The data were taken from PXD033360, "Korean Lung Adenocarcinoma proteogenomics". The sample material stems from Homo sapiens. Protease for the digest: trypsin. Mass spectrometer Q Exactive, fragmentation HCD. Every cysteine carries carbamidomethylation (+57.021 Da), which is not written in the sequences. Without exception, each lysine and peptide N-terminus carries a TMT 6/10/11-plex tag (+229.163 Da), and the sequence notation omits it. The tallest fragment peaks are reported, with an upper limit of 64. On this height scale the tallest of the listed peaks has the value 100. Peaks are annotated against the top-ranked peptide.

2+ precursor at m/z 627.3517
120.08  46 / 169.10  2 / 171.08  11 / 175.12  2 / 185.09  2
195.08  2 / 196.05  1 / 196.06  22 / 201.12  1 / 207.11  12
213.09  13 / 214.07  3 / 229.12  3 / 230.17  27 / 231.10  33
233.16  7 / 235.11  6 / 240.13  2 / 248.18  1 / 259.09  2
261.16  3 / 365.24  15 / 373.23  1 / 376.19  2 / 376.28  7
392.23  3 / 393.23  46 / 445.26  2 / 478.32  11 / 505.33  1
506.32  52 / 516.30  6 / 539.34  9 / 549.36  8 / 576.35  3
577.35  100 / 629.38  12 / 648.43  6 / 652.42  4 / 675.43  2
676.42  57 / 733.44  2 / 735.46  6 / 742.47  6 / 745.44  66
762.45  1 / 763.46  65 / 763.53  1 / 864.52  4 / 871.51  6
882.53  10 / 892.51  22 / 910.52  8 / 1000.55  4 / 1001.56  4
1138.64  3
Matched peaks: 120.08: F immonium, 201.12: ID-CO internal, 207.11: SF-CO internal, 213.09: y2-H2O, 229.12: ID internal, 230.17: tag ion, 231.10: y2, 233.16: FI-CO internal, 235.11: SF internal, 261.16: FI internal, 365.24: a1, 376.19: FID internal, 393.23: b1, 478.32: a2, 506.32: b2, 549.36: a3, 577.35: b3, 648.43: a4, 676.42: b4, 735.46: a5, 745.44: b5-H2O, 763.46: b5, 882.53: a6, 892.51: b6-H2O, 910.52: b6, 1138.64: b8
Sequences that fit:
1. YIAVSFIDP - 99%
Modifications: only the fixed ones
Theoretical neutral mass: 1252.6906 Da
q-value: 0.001
Source protein: Procollagen-lysine,2-oxoglutarate 5-dioxygenase 2 (PLOD2, O00469)
Neutral mass: 1252.689 Da
Order not shown by the fragments: none
Probably co-isolated: SQALIEELLLYK (3+, m/z 626.72): 376.28: y1, 445.26: b2, 516.30: b3, 539.34: y2, 629.38: b4, 652.42: y3, 742.47: b5, 871.51: b6, 1000.55: b7